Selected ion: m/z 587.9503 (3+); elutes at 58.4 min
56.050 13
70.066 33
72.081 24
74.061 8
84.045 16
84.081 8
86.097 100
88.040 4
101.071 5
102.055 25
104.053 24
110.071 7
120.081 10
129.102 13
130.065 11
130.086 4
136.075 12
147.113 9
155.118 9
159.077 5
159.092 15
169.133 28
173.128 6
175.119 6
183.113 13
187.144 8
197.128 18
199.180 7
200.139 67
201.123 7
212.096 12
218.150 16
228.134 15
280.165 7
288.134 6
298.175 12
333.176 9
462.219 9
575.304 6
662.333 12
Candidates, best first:
  NLPVTWEEMSLEDAK: 99%
Monoisotopic mass: 1760.8291 Da
Cleavages seen: 7 of 14
From protein: Alanine--tRNA ligase (alaS, A0ABM9MYZ5)
Fragment ions:
56.050 13 ?
70.066 33 imm(P)
72.081 24 imm(V)
74.061 8 y(1) 2+
84.045 16 imm(E-H2O)
84.081 8 imm(K-NH3)
86.097 100 imm(L/I)
88.040 4 imm(D)
101.071 5 ?
102.055 25 imm(E)
104.053 24 imm(M)
110.071 7 ?
120.081 10 ?
129.102 13 y(1)-H2O
130.065 11 ?
130.086 4 y(1)-NH3
136.075 12 ?
147.113 9 y(1)
155.118 9 ?
159.077 5 ?
159.092 15 imm(W)
169.133 28 internal PV-CO
173.128 6 ?
175.119 6 ?
183.113 13 ?
187.144 8 ?
197.128 18 internal PV
199.180 7 ?
200.139 67 a(2)
201.123 7 y(2)-NH3
212.096 12 ?
218.150 16 y(2)
228.134 15 b(2)
280.165 7 internal PVT-H2O
288.134 6 internal TW
298.175 12 internal PVT
333.176 9 y(3)
462.219 9 y(4)
575.304 6 y(5)
662.333 12 y(6)

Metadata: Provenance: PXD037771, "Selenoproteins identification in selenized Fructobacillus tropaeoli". Biological source: Fructobacillus tropaeoli. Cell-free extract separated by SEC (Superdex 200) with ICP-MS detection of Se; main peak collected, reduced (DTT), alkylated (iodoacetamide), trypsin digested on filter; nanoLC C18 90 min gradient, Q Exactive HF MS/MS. Recorded for this sample: strain: CRL 2034; material: cell-free extract; medium: MRSf; time: 24 h growth; extract: size-exclusion chromatography selenium peak fraction, trypsin digest. Digest: trypsin. These are HCD spectra acquired on Q Exactive HF.